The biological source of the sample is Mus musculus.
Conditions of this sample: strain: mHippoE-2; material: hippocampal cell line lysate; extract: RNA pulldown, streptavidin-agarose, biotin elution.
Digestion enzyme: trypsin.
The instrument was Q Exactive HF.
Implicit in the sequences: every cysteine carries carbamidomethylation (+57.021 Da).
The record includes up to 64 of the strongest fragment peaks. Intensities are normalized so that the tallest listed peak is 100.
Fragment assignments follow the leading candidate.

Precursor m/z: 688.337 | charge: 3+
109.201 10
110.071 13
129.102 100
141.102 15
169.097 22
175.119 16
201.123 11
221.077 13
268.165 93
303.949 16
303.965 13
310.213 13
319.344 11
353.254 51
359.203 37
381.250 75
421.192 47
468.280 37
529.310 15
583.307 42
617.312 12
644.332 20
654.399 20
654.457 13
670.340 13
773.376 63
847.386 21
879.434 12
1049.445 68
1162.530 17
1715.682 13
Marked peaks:
y1	175.119
y3	359.203
y5	529.310
y6	644.332
y7	773.376
b8	847.386
b10	1049.445
b11	1162.530
int. GIP	268.165
Candidates, best first:
1) RSQTSTADSDLKEDGIPSR (fairly confident, 90%)
PTMs: none
Formula: C82H139N27O35
Calculated mass: 2061.9927 Da
Matched intensity: 38%
Backbone bonds with an ion: 8 of 18
Species: Mus musculus
Observed mass: 2061.989 Da
Order taken from the database: R1-D8, S9-D10, G15-I16, P17-S18